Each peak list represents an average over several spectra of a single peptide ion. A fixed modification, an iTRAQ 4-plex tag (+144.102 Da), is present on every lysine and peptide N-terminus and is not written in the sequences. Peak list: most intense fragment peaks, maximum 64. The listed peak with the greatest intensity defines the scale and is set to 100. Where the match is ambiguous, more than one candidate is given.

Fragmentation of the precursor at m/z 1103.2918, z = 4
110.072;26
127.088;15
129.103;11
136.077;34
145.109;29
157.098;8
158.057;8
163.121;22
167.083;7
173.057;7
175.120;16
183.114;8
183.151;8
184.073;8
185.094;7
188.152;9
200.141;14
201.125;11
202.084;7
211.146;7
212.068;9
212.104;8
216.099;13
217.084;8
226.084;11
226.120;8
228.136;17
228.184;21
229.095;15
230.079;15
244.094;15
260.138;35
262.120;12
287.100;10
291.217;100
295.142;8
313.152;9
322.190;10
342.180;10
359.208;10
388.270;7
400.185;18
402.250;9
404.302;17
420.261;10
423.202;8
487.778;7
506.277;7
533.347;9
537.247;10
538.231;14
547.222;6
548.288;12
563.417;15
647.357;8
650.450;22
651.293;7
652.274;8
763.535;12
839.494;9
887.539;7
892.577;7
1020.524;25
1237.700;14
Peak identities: 291.217 -> y1 +K | 563.417 -> y2 +K | 650.450 -> y3 +S | 763.535 -> y4 +L | 892.577 -> y5 +E | 1237.700 -> y8 +SEE | 260.138 -> b1 +D | 423.202 -> b2 +Y | 537.247 -> b3 +N | 651.293 -> b4 +N | 136.077 -> Imm-Y | 145.109 -> whole tag
Putative peptide: DYNNNTNDEQNKQQSLFDDNIFNLSEEELSKK (prob. 90%)
Elemental formula: C177[13C]12H293N49[15N]4O68
Intensity explained: 34%

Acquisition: Source species: Plasmodium falciparum. Fragmentation technique: HCD.